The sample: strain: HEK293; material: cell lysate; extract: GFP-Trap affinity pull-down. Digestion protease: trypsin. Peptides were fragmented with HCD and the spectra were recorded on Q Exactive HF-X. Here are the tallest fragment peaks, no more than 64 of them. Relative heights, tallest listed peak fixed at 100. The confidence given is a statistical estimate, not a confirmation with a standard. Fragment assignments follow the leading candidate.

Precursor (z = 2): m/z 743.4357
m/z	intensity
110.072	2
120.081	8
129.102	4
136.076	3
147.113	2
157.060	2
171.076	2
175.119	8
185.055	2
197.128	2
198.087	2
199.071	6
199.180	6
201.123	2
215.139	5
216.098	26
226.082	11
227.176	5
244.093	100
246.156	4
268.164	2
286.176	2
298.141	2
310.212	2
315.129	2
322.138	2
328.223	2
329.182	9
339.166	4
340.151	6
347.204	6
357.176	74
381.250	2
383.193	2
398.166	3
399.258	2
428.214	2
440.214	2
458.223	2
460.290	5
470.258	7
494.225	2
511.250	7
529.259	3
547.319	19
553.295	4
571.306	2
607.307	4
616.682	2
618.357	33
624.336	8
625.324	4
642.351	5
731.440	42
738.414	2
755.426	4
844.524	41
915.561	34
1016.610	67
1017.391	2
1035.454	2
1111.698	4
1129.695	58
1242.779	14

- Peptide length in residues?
  14 residues.

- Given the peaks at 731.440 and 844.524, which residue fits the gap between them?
  The gap is 113.084, which matches leucine or isoleucine (L/I), residue mass 113.084.

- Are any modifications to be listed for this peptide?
  None.

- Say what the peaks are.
  175.119 → y_1 +R
246.156 → y_2 +A
347.204 → y_3 +T
460.290 → y_4 +L
547.319 → y_5 +S
618.357 → y_6 +A
731.440 → y_7 +L
844.524 → y_8 +I
915.561 → y_9 +A
1016.610 → y_10 +T
1129.695 → y_11 +L
1242.779 → y_12 +I
244.093 → b_2 +NE
357.176 → b_3 +I
470.258 → b_4 +L
571.306 → b_5 +T
642.351 → b_6 +A
755.426 → b_7 +I
226.082 → b_2-H2O
339.166 → b_3-H2O
340.151 → b_3-NH3
553.295 → b_5-H2O
624.336 → b_6-H2O
625.324 → b_6-NH3
216.098 → a_2
329.182 → a_3
197.128 → int(LT-H2O)
199.180 → int(IL-CO)
201.123 → int(SL)
215.139 → int(LT)
227.176 → int(IL)
268.164 → int(LTA-H2O)
286.176 → int(LTA)
310.212 → int(ILT-H2O)
328.223 → int(ILT)
399.258 → int(ILTA)

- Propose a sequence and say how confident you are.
  NEILTAILASLTAR
P(correct): 99%

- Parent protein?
  Alpha-ketoglutarate-dependent dioxygenase FTO (FTO, Q9C0B1), residues 432 to 445.

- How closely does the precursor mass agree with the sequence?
  Theoretical m/z = 743.4354, thus error = +0.4 ppm.